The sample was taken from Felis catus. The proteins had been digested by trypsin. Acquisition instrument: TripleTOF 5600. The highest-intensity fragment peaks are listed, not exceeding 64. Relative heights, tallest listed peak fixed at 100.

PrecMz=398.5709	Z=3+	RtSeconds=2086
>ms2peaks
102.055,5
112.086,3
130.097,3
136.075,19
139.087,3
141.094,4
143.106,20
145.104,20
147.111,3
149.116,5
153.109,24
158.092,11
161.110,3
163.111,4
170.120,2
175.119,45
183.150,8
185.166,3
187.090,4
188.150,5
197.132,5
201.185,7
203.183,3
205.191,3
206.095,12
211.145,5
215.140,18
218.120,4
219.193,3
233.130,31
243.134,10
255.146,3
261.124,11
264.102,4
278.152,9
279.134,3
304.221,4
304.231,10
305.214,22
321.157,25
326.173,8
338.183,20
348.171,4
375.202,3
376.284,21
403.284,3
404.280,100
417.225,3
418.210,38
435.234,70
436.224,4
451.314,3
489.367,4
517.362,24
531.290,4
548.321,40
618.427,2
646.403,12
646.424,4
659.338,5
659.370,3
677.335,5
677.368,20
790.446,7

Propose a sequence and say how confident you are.
(itraq8)-VLELPYR
Confidence in the match: firm

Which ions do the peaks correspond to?
- 102.055: immonium E
- 112.086: immonium R-NH3
- 136.075: immonium Y
- 158.092: y(1)-NH3
- 175.119: y(1)
- 183.150: internal LP-CO
- 211.145: internal LP
- 215.140: internal LE-CO
- 218.120: y(3)++
- 233.130: internal PY-CO
- 243.134: internal LE
- 261.124: internal PY
- 305.214: cleaved tag
- 321.157: y(2)-NH3
- 338.183: y(2)
- 376.284: a(1)
- 404.280: b(1)
- 417.225: y(3)-H2O
- 418.210: y(3)-NH3
- 435.234: y(3)
- 489.367: a(2)
- 517.362: b(2)
- 531.290: y(4)-NH3
- 548.321: y(4)
- 646.403: b(3)
- 659.338: y(5)-H2O
- 677.368: y(5)
- 790.446: y(6)

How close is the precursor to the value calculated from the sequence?
With a calculated m/z of 398.5780, the error comes to -17.9 ppm.

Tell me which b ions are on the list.
b1, b2 and b3.

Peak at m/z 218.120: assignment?
The identity of the m/z 218.120 peak is y(3)++: the last 3 residues (PYR), charge 2+.